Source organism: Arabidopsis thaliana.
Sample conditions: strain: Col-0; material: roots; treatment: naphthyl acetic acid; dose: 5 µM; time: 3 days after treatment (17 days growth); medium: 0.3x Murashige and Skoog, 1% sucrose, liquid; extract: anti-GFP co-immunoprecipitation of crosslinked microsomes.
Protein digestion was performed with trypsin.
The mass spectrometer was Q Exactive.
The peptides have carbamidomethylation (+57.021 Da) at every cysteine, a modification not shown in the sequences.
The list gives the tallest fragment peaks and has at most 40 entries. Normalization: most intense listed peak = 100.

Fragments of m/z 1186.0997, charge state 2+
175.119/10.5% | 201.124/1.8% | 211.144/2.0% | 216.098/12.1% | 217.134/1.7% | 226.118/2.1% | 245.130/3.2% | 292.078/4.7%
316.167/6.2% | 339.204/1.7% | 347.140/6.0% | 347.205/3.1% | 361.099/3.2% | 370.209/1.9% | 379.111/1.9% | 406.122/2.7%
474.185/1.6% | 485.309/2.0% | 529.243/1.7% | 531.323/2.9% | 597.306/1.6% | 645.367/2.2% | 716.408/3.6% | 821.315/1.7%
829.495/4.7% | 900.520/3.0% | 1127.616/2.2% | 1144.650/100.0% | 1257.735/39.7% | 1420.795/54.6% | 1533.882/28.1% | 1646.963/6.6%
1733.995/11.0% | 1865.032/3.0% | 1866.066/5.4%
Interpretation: TNMCMSLLYLPFALANALTAR 99%
Formula: C105H171N27O29S3
Precursor error: -2.1 ppm
Intensity explained: 95%
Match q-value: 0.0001
Neutral mass: 2370.185 Da
Order not shown by the fragments: T1-N2, P11-F12, A17-L18, T19-A20
Interpreted peaks: 175.119 -> y1, 201.124 -> SL internal, 211.144 -> LP internal, 216.098 -> b2, 217.134 -> PF-CO internal, 245.130 -> PF internal, 292.078 -> MC internal, 316.167 -> PFA internal, 347.140 -> b3, 347.205 -> y3, 361.099 -> CMS-H2O internal, 370.209 -> ALAN internal, 379.111 -> CMS internal, 406.122 -> NMC internal, 531.323 -> y5, 645.367 -> y6, 716.408 -> y7, 829.495 -> y8, 900.520 -> y9, 1127.616 -> y11-NH3, 1144.650 -> y11, 1257.735 -> y12, 1420.795 -> y13, 1533.882 -> y14, 1646.963 -> y15, 1733.995 -> y16, 1865.032 -> y17